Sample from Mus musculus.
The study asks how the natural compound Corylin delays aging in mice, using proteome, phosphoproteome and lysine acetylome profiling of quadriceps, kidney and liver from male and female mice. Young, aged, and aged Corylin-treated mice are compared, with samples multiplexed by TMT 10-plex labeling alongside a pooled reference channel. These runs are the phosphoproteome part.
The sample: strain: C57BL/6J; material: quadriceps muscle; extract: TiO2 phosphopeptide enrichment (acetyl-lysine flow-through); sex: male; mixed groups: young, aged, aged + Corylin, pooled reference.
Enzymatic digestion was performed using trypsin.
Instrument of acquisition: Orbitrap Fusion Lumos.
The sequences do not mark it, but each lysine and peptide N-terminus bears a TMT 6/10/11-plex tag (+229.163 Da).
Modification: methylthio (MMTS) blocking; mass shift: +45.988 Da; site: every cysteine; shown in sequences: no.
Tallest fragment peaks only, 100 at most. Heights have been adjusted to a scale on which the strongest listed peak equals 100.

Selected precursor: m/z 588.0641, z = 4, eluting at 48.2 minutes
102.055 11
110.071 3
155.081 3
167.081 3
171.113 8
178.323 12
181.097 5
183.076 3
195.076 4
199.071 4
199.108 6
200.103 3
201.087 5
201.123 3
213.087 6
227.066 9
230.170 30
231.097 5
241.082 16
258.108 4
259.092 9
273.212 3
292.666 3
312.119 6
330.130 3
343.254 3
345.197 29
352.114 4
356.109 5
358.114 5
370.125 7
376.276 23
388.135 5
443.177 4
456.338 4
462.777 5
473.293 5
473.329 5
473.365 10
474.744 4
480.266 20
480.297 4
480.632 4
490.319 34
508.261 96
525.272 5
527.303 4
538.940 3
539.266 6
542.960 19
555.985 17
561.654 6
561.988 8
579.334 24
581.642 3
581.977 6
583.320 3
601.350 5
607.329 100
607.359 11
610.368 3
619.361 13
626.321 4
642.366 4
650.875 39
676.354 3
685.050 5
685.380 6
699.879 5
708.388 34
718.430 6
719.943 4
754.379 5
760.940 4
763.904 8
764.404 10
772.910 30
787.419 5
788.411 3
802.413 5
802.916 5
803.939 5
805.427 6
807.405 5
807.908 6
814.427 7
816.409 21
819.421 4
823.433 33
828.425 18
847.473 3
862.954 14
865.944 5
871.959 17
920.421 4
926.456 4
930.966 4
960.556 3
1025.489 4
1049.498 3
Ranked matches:
1) DYVPTEDSPRLEVENK	near certain, 99%
PTMs: only the fixed ones
Formula: C97[13C]8H167N23[15N]2O35
Monoisotopic mass: 2348.2266 Da
Bonds covered: 14 of 15
Protein match: Myomesin-1 (Myom1, Q62234)
Location: 1156-1171
Measured neutral mass: 2348.227 Da
Stretches of unproven order: P9-R10
Labelled peaks: 102.055 is Imm-E; 171.113 is int. PT-CO; 181.097 is int. PT-H2O; 199.108 is int. PT; 213.087 is int. TE-H2O; 230.170 is intact tag; 231.097 is int. TE; 345.197 is b1; 376.276 is y1; 443.177 is int. PTED; 473.293 is y2-NH3; 480.266 is a2; 490.319 is y2; 508.261 is b2; 579.334 is a3; 581.642 is y13+++; 581.977 is y13+++ M+1; 601.350 is y3-H2O; 607.329 is b3; 607.359 is y8++; 619.361 is y3; 642.366 is y9-NH3++; 650.875 is y9++; 699.879 is y10-NH3++; 708.388 is y10++; 718.430 is y4; 763.904 is y11-H2O++; 764.404 is y11-H2O++ M+1; 772.910 is y11++; 787.419 is b5-H2O; 805.427 is b5; 807.405 is b12-H2O++; 807.908 is b12-H2O++ M+1; 814.427 is y12-H2O++; 816.409 is b12++; 823.433 is y12++; 847.473 is y5; 862.954 is y13-H2O++; 865.944 is b13++; 871.959 is y13++; 960.556 is y6; 1049.498 is b7